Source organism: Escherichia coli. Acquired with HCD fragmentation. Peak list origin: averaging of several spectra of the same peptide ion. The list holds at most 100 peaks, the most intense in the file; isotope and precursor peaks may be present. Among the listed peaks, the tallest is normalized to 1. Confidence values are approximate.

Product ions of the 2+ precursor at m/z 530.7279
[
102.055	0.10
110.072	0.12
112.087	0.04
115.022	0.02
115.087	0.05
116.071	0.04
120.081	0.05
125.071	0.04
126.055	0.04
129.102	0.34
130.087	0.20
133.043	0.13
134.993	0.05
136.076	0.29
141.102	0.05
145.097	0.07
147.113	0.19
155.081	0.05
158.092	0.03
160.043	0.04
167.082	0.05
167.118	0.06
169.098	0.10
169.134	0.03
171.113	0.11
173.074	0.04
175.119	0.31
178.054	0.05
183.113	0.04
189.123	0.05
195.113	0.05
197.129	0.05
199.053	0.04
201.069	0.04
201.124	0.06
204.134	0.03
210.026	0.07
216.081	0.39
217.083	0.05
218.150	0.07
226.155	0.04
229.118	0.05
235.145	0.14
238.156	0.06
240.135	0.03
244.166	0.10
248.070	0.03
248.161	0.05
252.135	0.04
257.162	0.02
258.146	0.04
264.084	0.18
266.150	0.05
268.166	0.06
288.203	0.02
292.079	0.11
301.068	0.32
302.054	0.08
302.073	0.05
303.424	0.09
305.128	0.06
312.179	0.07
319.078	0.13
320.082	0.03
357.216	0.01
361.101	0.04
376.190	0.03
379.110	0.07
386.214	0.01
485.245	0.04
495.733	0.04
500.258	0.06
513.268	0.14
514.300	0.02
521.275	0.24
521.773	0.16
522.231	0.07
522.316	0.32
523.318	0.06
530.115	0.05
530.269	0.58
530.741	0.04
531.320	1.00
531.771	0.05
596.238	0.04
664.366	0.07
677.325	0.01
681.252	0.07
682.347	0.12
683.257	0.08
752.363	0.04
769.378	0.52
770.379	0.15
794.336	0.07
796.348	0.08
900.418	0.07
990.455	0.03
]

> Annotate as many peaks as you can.
175.119 (y1); 312.179 (y2); 522.316 (y4); 682.347 (y5); 769.378 (y6); 900.418 (y7); 292.079 (b2); 379.110 (b3); 158.092 (y1-NH3); 376.190 (y6-H2O 2+); 361.101 (b3-H2O); 133.043 (a1); 264.084 (a2); 110.072 (imm. H); 112.087 (imm. R-NH3); 523.318 (y4 iso1); 770.379 (y6 iso1)

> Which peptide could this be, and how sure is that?
- C(cam)MSC(cam)PLHR - 99%

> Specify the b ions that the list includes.
b2 and b3.

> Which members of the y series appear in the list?
y1, y2, y4, y5, y6 and y7.

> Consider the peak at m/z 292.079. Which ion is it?
Peak m/z 292.079 -> b2: the first 2 residues (CM), charge 1+.